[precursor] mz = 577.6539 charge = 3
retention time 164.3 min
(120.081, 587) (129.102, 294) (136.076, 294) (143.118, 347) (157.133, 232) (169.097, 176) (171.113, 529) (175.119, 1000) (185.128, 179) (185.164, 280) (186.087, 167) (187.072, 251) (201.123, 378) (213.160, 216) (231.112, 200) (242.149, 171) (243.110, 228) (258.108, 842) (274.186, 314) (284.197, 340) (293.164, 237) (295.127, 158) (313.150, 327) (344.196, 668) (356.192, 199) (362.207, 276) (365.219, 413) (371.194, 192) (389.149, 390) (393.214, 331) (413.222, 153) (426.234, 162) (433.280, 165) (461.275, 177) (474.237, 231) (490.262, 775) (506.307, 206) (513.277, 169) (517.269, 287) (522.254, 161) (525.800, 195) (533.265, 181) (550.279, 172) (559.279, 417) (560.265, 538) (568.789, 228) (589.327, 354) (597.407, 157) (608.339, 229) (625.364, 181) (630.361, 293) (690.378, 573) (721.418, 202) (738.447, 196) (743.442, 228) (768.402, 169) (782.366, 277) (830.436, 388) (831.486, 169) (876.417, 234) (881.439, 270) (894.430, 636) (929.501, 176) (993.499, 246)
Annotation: y1 (175.119), y2 (274.186), y4 (490.262), y5 (589.327), y6 (690.378), y8 (894.430), y9 (993.499), b2 (171.113), b3 (284.197), b7 (625.364), b8 (738.447), y8-64 (830.436), y8-18 (876.417), y9-64 (929.501), b7-17 (608.339), b8-17 (721.418), a2 (143.118), int AGI (242.149), int NAG (243.110), int NAGI (356.192)
Top candidate: VALVNAGIVGM(+15.99)TVSEVR, 0.99
Modified residues: oxidation on M11; Calculated mass: 1729.9397 Da; Precursor mass error: +0.1 ppm; Intensity explained: 38%; Cleavages seen: 10 of 16; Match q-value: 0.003; Precursor neutral mass: 1729.940 Da

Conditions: The protease here was trypsin. Spectra were acquired by HCD fragmentation; the instrument was Q Exactive.